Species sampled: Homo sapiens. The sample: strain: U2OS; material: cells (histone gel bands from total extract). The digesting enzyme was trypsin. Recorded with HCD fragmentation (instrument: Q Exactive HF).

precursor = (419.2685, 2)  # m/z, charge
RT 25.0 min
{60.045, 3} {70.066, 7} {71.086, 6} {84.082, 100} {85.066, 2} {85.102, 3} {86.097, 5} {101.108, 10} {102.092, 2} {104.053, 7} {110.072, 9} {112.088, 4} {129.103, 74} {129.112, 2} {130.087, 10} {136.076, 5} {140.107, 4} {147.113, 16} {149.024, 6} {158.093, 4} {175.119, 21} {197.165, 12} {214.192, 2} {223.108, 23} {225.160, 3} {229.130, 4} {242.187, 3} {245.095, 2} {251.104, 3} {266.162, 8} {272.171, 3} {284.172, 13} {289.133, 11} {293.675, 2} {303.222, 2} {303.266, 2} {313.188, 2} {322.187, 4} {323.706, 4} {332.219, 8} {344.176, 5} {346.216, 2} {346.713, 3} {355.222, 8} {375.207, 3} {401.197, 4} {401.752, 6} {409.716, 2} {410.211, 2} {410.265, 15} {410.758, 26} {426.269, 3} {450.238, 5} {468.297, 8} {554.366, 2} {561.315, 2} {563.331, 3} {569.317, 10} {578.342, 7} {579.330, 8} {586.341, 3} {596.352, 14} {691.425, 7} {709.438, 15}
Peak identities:
84.082	immonium K-NH3
129.103	y1-H2O
410.758	precursor-NH3++
147.113	y1
410.265	precursor-H2O++
709.438	y6
596.352	y5
284.172	y2
101.108	a1
130.087	y1-NH3
110.072	immonium H
579.330	y5-NH3
266.162	y2-H2O
355.222	y6++
468.297	y4
691.425	b6
86.097	immonium L/I
322.187	int. ALH
242.187	b2
426.269	int. LQAL
346.713	y6-NH3++
225.160	b2-NH3
346.216	b6++
214.192	a2
313.188	int. LQA
554.366	b5
Matches:
* KLQALHK - 99%
Modified residues: none
Chemical formula: C38H68N12O9
Precursor mass error: -0.9 ppm
Share of listed intensity explained: 64%
Protein's organism: Homo sapiens
Observed mass: 836.522 Da
Residues the ladder does not order: A4-L5